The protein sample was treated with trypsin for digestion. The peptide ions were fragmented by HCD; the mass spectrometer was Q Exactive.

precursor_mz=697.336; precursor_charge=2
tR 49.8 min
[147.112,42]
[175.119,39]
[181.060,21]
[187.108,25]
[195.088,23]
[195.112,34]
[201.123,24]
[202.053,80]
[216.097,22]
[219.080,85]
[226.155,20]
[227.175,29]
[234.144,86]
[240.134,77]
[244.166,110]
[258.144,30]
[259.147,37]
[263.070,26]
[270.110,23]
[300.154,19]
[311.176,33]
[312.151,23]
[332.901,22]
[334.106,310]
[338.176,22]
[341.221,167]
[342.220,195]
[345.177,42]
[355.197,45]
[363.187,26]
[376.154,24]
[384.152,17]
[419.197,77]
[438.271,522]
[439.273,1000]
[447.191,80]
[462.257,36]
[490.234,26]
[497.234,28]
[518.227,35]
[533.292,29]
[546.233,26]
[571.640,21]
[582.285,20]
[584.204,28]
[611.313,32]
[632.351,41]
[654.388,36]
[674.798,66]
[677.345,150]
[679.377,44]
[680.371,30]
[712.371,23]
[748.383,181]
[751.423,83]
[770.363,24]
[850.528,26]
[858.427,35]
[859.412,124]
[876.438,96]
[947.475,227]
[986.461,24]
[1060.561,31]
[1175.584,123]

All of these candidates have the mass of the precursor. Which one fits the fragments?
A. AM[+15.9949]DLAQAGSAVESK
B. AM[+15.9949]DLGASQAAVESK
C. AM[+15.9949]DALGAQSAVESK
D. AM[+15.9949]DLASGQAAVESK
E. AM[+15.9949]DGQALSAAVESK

Best fit: A
b and y ions matched: 15 for A, 11 for B, 12 for C, 13 for D and 9 for E.

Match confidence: firm, 99%
Peak identities:
* 147.112 = y1
* 216.097 = int(AGS)
* 219.080 = b2
* 234.144 = y2
* 240.134 = int(SAV-H2O)
* 258.144 = int(SAV)
* 270.110 = b3-CH4SO
* 300.154 = int(DLA)
* 334.106 = b3
* 345.177 = y3-H2O
* 363.187 = y3
* 376.154 = int(M[+15.9949]DL)
* 419.197 = a4
* 447.191 = b4
* 462.257 = y4
* 490.234 = a5
* 518.227 = b5
* 533.292 = y5
* 582.285 = b6-CH4SO
* 677.345 = y7
* 748.383 = y8
* 858.427 = y9-H2O
* 859.412 = y9-NH3
* 876.438 = y9
* 947.475 = y10
* 1060.561 = y11
* 1175.584 = y12